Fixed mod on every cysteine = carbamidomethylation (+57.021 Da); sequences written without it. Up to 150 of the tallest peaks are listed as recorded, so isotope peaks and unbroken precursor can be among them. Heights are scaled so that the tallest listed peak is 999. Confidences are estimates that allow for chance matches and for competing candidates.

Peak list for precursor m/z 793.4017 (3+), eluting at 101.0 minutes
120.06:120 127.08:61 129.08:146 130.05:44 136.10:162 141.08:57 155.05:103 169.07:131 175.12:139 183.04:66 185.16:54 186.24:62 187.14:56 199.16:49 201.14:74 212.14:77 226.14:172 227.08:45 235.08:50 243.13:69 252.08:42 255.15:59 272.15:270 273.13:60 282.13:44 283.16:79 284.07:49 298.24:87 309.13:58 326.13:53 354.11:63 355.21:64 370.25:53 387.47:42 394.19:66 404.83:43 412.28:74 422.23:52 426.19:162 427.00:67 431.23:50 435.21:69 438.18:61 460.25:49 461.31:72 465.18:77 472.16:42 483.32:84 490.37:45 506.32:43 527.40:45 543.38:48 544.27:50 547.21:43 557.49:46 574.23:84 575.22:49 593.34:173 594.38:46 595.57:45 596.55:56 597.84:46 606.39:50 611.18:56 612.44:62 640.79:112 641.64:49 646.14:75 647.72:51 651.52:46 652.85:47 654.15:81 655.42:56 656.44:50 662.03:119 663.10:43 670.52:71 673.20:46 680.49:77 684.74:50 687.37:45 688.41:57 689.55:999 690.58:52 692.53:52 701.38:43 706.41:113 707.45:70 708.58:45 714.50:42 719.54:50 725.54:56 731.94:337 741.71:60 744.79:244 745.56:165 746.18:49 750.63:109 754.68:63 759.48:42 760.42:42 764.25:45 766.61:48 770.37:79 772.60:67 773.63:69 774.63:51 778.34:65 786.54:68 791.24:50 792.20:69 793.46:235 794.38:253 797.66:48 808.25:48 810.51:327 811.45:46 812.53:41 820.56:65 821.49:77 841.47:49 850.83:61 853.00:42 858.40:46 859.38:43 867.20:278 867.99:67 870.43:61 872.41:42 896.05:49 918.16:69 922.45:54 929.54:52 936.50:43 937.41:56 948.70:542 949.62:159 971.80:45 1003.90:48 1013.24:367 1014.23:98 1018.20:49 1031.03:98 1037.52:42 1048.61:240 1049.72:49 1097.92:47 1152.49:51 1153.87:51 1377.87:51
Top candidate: AGGPAEYLLEPKDTDDLSAFLR
Conf.: almost certain, 99%
Modifications: none; Formula: C106H164N26O36; Calculated mass: 2377.1802 Da; Precursor mass error: +1.3 ppm; Matched intensity: 37%; Protein: UDP-N-acetylenolpyruvoylglucosamine reductase (murB, A0A7Y7QTW9); Neutral mass: 2377.183 Da
Interpreted peaks:
175.12 y1 +R
435.21 y3 +FL
506.32 y4 +A
593.34 y5 +S
706.41 y6 +L
821.49 y7 +D
936.50 y8 +D
1152.49 y10 +DT
640.79 y11²⁺ +K
689.55 y12²⁺ +P
810.51 y14²⁺ +LE
867.20 y15²⁺ +L
948.70 y16²⁺ +Y
1013.24 y17²⁺ +E
1048.61 y18²⁺ +A
731.94 y19³⁺ +P
129.08 b2 +AG
283.16 b4 +GP
483.32 b6 +AE
759.48 b8 +YL
872.41 b9 +L
744.79 y13-H2O²⁺ or y20-H2O³⁺
120.06 immonium F
136.10 immonium Y
594.38 y5 M+1

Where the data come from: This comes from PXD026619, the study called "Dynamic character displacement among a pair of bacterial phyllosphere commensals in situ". Organisms in this study: Rhizobium sp. Leaf68 and Sphingomonas sp. Leaf257. Proteolysis was carried out with trypsin. The instrument in this experiment was Orbitrap Fusion; ions were fragmented by HCD. Expect fragment mass errors of up to 0.5 m/z.